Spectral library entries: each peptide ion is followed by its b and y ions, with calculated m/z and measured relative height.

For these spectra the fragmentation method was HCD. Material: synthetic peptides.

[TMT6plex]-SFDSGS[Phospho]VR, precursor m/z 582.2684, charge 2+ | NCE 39
pk 175.1190 76.0 [y1]
pk 274.1874 35.0 [y2]
pk 317.2022 19.0 [b1]
pk 464.2707 10.0 [b2]
pk 579.2976 100.0 [b3]
pk 666.3297 18.0 [b4]
pk 723.3511 16.0 [b5]

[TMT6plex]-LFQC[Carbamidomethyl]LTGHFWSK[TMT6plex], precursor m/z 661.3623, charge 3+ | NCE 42
pk 343.2543 34.0 [b1]
pk 376.2757 47.0 [y1]
pk 463.3078 98.0 [y2]
pk 467.2608 5.0 [y5 2+]
pk 490.3227 42.0 [b2]
pk 495.7716 2.0 [y6 2+]
pk 593.8157 12.0 [b8 2+]
pk 618.3813 56.0 [b3]
pk 649.3871 100.0 [y3]
pk 778.4119 60.0 [b4]
pk 796.4555 68.0 [y4]
pk 891.4960 28.0 [b5]
pk 933.5144 4.0 [y5]
pk 990.5359 8.0 [y6]
pk 992.5436 29.0 [b6]
pk 1049.5651 45.0 [b7]
pk 1091.5835 7.0 [y7]

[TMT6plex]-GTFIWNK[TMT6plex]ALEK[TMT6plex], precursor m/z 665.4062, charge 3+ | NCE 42
pk 287.1917 30.0 [b1]
pk 376.2757 76.0 [y1]
pk 388.2393 53.0 [b2]
pk 505.3183 44.0 [y2]
pk 523.8524 12.0 [y5 2+]
pk 535.3077 100.0 [b3]
pk 580.8738 12.0 [y6 2+]
pk 618.4024 40.0 [y3]
pk 648.3918 76.0 [b4]
pk 653.3896 28.0 [b7 2+]
pk 673.9135 21.0 [y7 2+]
pk 688.9082 23.0 [b8 2+]
pk 689.4395 61.0 [y4]
pk 730.4555 8.0 [y8 2+]
pk 745.4502 9.0 [b9 2+]
pk 803.9897 8.0 [y9 2+]
pk 809.9715 11.0 [b10 2+]
pk 834.4711 20.0 [b5]
pk 854.5135 4.0 [y10 2+]
pk 948.5141 19.0 [b6]
pk 1046.6974 6.0 [y5]
pk 1305.7720 5.0 [b7]
pk 1346.8197 5.0 [y7]

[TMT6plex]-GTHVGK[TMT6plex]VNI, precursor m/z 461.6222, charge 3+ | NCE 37
pk 132.1019 2.0 [y1]
pk 246.1448 5.0 [y2]
pk 263.1528 69.0 [b3 2+]
pk 287.1917 7.0 [b1]
pk 312.6870 10.0 [b4 2+]
pk 341.1977 22.0 [b5 2+]
pk 345.2133 1.0 [y3]
pk 380.2499 9.0 [y5 2+]
pk 388.2393 47.0 [b2]
pk 498.3136 7.0 [y7 2+]
pk 519.8267 17.0 [b6 2+]
pk 525.2983 100.0 [b3]
pk 569.3608 4.0 [b7 2+]
pk 624.3667 4.0 [b4]
pk 626.3823 7.0 [b8 2+]
pk 681.3881 2.0 [b5]
pk 702.4711 4.0 [y4]
pk 759.4926 29.0 [y5]
pk 858.5610 7.0 [y6]

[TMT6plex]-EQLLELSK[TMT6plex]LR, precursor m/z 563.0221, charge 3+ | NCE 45
pk 175.1190 53.0 [y1]
pk 288.2030 8.0 [y2]
pk 323.2341 1.0 [y3 2+]
pk 359.2128 38.0 [b1]
pk 366.7501 2.0 [y4 2+]
pk 423.2921 16.0 [y5 2+]
pk 487.2714 100.0 [b2]
pk 487.8134 2.0 [y6 2+]
pk 544.3555 4.0 [y7 2+]
pk 600.3555 70.0 [b3]
pk 600.8975 5.0 [y8 2+]
pk 645.4609 3.0 [y3]
pk 664.9268 6.0 [y9 2+]
pk 700.4317 4.0 [b8 2+]
pk 713.4395 30.0 [b4]
pk 732.4929 11.0 [y4]
pk 756.9737 7.0 [b9 2+]
pk 842.4821 34.0 [b5]
pk 845.5770 15.0 [y5]
pk 955.5662 9.0 [b6]
pk 974.6196 18.0 [y6]
pk 1042.5981 5.0 [b7]
pk 1087.7036 18.0 [y7]
pk 1200.7877 9.0 [y8]
pk 1328.8463 3.0 [y9]

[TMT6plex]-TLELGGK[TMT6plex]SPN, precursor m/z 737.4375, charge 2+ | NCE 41
pk 133.0608 1.0 [y1]
pk 230.1135 15.0 [y2]
pk 317.1456 4.0 [y3]
pk 331.2179 60.0 [b1]
pk 444.3019 38.0 [b2]
pk 573.3445 100.0 [b3]
pk 579.3683 14.0 [b7 2+]
pk 622.8843 15.0 [b8 2+]
pk 674.4034 9.0 [y4]
pk 686.4286 32.0 [b4]
pk 731.4249 11.0 [y5]
pk 743.4501 23.0 [b5]
pk 788.4464 26.0 [y6]
pk 800.4716 19.0 [b6]
pk 901.5305 20.0 [y7]
pk 1030.5730 9.0 [y8]
pk 1143.6571 7.0 [y9]
pk 1157.7294 2.0 [b7]

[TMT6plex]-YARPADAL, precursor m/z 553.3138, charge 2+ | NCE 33
pk 132.1019 4.0 [y1]
pk 203.1390 5.0 [y2]
pk 393.2336 3.0 [b1]
pk 394.7345 3.0 [b5 2+]
pk 452.2479 100.0 [b6 2+]
pk 464.2707 3.0 [b2]
pk 486.2558 4.0 [y5]
pk 487.7665 7.0 [b7 2+]
pk 620.3718 2.0 [b3]
pk 713.3940 2.0 [y7]

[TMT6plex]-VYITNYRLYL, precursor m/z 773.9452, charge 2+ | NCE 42
pk 132.1019 2.0 [y1]
pk 295.1652 18.0 [y2]
pk 329.2386 100.0 [b1]
pk 492.3019 90.0 [b2]
pk 564.3504 9.0 [y4]
pk 570.3242 24.0 [b7 2+]
pk 605.3860 57.0 [b3]
pk 626.8662 3.0 [b8 2+]
pk 706.4337 34.0 [b4]
pk 708.3979 2.0 [b9 2+]
pk 727.4138 8.0 [y5]
pk 820.4766 41.0 [b5]
pk 841.4567 7.0 [y6]
pk 942.5043 19.0 [y7]
pk 983.5400 12.0 [b6]
pk 1055.5884 9.0 [y8]
pk 1218.6517 24.0 [y9]